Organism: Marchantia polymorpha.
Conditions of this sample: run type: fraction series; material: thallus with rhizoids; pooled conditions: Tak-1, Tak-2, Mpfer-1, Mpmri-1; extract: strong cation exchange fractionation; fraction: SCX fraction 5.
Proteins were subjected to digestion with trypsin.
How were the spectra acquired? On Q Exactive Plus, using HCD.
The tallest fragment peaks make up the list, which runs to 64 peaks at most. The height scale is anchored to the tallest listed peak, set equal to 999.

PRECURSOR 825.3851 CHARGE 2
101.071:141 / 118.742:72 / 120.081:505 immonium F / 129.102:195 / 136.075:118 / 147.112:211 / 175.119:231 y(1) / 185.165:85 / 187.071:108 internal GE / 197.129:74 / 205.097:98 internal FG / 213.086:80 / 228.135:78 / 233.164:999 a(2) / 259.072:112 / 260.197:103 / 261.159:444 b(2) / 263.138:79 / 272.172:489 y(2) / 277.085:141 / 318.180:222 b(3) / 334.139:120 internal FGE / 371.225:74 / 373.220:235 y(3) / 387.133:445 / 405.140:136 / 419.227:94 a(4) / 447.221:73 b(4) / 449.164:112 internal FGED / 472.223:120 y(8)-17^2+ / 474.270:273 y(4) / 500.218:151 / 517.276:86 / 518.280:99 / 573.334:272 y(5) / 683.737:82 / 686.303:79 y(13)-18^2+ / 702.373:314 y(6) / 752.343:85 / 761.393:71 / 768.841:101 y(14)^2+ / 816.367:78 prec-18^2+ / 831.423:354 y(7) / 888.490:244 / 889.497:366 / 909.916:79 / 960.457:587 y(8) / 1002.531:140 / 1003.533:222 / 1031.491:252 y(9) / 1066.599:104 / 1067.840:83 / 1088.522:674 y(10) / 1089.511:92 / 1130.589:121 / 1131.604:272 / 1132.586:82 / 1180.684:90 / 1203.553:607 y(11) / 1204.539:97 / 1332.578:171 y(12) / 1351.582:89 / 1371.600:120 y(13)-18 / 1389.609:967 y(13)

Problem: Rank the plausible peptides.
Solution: IFGEDGAEEEVTTPR - firm
Probably mixed in: EM(+15.99)QIQNPTAIM(+15.99)IAR [z=2] - b(2) 277.085, b(3) 405.140, y(8) 888.490, y(9) 1002.531, y(10) 1130.589